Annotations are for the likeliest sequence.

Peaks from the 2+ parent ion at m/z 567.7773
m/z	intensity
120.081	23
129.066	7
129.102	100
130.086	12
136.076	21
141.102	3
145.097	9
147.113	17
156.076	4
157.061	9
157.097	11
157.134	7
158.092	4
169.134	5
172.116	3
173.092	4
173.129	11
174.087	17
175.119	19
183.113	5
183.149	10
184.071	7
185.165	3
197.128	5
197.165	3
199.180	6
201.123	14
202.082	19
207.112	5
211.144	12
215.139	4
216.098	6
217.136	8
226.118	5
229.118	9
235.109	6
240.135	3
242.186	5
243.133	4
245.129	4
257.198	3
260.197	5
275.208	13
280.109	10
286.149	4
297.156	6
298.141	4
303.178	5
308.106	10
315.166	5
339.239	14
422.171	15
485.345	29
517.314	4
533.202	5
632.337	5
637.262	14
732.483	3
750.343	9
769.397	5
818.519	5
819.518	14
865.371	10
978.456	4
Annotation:
y1 147.11
y3 422.17
y5 637.26
y6 750.34
y7 865.37
y8 978.46
b2 157.10
y1-NH3 130.09
y4-NH3 533.20
a2 129.10
a3 242.19
Putative peptide: GVLDLSQC[Carbamidomethyl]DK
Conf.: 99%
Chemical formula: C46H79N13O18S | Precursor error: +1.2 ppm | Share of listed intensity explained: 32% | Backbone bonds with an ion: 6 of 9

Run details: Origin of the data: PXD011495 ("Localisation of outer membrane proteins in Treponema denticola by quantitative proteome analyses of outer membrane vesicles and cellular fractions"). Derived from Treponema denticola ATCC 35405. Sample details: strain: ATCC 35405. Digestion: trypsin. Spectra were acquired on Q Exactive.